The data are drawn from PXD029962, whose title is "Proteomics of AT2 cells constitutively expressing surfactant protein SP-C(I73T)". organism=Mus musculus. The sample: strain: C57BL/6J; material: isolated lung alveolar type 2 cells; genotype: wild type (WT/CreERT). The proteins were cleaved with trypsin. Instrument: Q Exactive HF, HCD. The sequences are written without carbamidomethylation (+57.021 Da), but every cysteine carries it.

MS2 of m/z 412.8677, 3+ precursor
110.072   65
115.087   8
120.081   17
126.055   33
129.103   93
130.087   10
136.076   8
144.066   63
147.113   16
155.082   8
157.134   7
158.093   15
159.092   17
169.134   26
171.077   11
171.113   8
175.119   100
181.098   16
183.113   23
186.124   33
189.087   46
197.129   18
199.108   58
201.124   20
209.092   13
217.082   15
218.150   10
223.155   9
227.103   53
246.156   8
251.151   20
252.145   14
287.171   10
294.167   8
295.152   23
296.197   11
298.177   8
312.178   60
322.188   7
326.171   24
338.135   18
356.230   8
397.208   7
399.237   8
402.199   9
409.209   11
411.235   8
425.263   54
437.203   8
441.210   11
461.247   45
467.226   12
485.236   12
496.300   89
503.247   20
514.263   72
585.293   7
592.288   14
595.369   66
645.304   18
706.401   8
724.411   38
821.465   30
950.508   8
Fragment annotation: y1 +R (175.119); y2 +A (246.156); y4 +SQ (461.247); y5 +M (592.288); b3 +RIE (399.237); b4 +D (514.263); b5 +M (645.304); y1-NH3 (158.093)
Best hit: RIEDMMSQAR (confidence 0.99)
PTMs: none
Molecular formula: C48H85N17O17S2
Calculated monoisotopic mass: 1235.5751 Da
Precursor error: +5.0 ppm
Explained intensity: 18%
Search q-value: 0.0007
Source protein: Huntingtin-interacting protein 1-related protein (Hip1r, Q9JKY5)
Measured neutral mass: 1235.581 Da
Stretches of unproven order: R1-E3, S7-Q8
Probable co-eluting peptide: DTGKTPVEPEVAIHR [z=4] - b2 (217.082); y2 (312.178); b4 (402.199); y3 (425.263); y4 (496.300); b5 (503.247); y5 (595.369); y6 (724.411); y7 (821.465); y8 (950.508)